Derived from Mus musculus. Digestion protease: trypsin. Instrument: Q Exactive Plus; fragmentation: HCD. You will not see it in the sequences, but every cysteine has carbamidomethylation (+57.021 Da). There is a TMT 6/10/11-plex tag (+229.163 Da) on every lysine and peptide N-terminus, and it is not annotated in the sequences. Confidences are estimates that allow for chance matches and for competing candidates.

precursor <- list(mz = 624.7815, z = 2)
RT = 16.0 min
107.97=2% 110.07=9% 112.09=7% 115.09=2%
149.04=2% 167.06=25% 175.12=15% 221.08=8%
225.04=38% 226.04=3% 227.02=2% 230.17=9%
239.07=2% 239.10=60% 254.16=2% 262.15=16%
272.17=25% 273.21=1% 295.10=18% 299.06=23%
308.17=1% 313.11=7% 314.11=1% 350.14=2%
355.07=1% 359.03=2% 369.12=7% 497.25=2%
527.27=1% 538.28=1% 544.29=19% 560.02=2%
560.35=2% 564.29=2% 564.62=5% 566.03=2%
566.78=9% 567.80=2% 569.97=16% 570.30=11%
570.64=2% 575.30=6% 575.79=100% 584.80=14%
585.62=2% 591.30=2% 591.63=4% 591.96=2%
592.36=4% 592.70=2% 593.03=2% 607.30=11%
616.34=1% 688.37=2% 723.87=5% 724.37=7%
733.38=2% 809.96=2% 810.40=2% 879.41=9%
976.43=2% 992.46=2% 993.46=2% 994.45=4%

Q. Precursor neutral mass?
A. 1247.548 Da, the result of (m/z minus 1.00728) times 2.

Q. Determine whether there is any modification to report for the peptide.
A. Yes. Reportable: phosphorylation on S6.

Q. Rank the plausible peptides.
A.
  AQDHES[Phospho]PR, 95%

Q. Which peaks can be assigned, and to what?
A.
ion	m/z
y1	175.12
y2	272.17
b3	544.29
b5	810.40
y2-H2O	254.16
y5-H3PO4	607.30
b3-NH3	527.27
b6-H3PO4	879.41
a1	273.21
prec-H3PO4++	575.79
immonium H	110.07
immonium R-NH3	112.09
intact tag	230.17

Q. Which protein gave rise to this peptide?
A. Isoform 3 of Sorbin and SH3 domain-containing protein 2 (Sorbs2, Q3UTJ2-3), residues 370 to 377; the same sequence is also encoded elsewhere (other genes: 2).

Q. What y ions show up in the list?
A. y1 and y2.

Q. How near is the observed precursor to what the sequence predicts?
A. Referenced to the computed m/z of 624.7822, the error is -1.1 ppm.